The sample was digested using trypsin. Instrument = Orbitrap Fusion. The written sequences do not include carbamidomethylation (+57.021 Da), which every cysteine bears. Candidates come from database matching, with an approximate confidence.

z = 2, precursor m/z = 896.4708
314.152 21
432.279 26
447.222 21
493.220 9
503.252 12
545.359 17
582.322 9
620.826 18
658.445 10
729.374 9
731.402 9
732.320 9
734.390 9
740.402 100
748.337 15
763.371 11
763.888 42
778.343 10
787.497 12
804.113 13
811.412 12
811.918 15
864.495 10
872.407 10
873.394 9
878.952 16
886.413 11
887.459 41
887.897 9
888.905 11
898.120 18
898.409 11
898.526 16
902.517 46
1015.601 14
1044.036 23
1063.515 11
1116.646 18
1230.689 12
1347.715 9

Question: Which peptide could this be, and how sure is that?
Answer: LGFEDNTIDELIATLK
Estimated confidence: 99%

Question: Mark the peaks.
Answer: y_4 (432.279), b_4 (447.222), y_5 (545.359), y_6 (658.445), y_13-NH3++ (729.374), y_7 (787.497), y_14++ (811.412), y_14++ isotope (811.918), b_8-H2O (872.407), b_8-NH3 (873.394), precursor-H2O++ (887.459), y_8 (902.517), y_9 (1015.601), y_10 (1116.646), y_11 (1230.689)

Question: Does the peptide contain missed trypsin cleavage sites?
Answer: Count: 0.